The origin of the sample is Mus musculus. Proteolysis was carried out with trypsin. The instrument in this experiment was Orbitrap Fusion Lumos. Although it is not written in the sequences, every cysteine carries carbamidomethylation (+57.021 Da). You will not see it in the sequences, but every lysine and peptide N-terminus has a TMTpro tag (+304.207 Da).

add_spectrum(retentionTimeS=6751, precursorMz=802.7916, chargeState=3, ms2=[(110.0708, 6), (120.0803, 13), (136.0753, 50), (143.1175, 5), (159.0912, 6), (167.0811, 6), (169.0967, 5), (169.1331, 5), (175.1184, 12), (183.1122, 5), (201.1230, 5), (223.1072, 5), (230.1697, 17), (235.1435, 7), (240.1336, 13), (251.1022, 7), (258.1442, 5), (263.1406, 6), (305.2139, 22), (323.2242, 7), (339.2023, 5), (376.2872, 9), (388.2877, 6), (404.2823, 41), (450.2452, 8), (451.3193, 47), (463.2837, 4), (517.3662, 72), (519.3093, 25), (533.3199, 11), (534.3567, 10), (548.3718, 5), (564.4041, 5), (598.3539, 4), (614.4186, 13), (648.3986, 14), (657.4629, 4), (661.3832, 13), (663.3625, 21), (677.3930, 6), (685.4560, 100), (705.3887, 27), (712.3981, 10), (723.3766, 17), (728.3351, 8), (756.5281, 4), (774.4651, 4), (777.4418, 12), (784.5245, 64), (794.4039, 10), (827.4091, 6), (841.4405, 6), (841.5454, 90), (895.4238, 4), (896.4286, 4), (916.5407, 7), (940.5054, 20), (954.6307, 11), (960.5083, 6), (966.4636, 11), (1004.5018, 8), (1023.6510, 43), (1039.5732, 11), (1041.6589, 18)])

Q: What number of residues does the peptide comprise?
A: A total of 16 residues.

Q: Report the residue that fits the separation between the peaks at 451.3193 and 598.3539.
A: Measured gap 147.0346 versus residue mass 147.0354: a match to methionine (M) with oxidation.

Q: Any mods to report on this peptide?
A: Yep: oxidation on M15.

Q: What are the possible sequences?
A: VLPAVGISYVVYENM(ox)K [99%]

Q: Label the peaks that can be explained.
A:
451.3193,y1
598.3539,y2
712.3981,y3
841.4405,y4
1004.5018,y5
404.2823,b1
517.3662,b2
614.4186,b3
685.4560,b4
784.5245,b5
841.5454,b6
954.6307,b7
1041.6589,b8
534.3567,y2-CH4SO
648.3986,y3-CH4SO
777.4418,y4-CH4SO
940.5054,y5-CH4SO
1039.5732,y6-CH4SO
1023.6510,b8-H2O
376.2872,a1
657.4629,a4
756.5281,a5
169.0967,int PA
183.1122,int IS-H2O
201.1230,int IS
223.1072,int SY-CO
235.1435,int YV-CO
240.1336,int GIS-H2O
251.1022,int SY
258.1442,int GIS
263.1406,int YV
136.0753,immonium Y
305.2139,intact tag